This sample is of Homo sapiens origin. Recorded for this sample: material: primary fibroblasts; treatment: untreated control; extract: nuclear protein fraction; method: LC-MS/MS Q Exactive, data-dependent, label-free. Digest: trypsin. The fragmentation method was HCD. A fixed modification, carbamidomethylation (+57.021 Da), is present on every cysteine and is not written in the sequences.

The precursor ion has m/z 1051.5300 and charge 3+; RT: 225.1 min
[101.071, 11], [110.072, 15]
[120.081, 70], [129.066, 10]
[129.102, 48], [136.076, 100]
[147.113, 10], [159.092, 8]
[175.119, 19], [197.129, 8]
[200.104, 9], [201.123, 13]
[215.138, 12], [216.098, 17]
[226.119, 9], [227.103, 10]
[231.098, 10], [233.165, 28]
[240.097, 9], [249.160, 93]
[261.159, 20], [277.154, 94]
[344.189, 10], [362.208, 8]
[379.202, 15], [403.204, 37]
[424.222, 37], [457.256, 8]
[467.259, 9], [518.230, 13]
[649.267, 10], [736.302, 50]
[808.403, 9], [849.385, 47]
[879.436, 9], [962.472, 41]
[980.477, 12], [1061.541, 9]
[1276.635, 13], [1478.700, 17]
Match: YLFLTELSQVQTHISDTNVILSMDNNR via the M+1 peak [0.90]
Formula: C137H219N37O46S
Monoisotopic mass: 3150.5656 Da
Matched intensity: 82%
Source protein: Keratin, type II cytoskeletal 1b (KRT77, Q7Z794)
Species: Homo sapiens
Stretches of unproven order: Y1-L2, L4-I14, S15-D16, T17-N18
Peak identities: 101.071 -> imm(Q) | 110.072 -> imm(H) | 120.081 -> imm(F) | 136.076 -> imm(Y) | 175.119 -> y1 | 197.129 -> int. LT-H2O | 201.123 -> int. LS | 215.138 -> int. LT | 216.098 -> int. SQ | 231.098 -> int. TE | 233.165 -> int. LF-CO | 249.160 -> a2 | 261.159 -> int. LF | 277.154 -> b2 | 362.208 -> int. FLT | 403.204 -> y3 | 424.222 -> b3 | 518.230 -> y4 | 649.267 -> y5 | 736.302 -> y6 | 849.385 -> y7 | 962.472 -> y8 | 980.477 -> b17-NH3++ | 1061.541 -> y9 | 1276.635 -> y11 | 1478.700 -> y13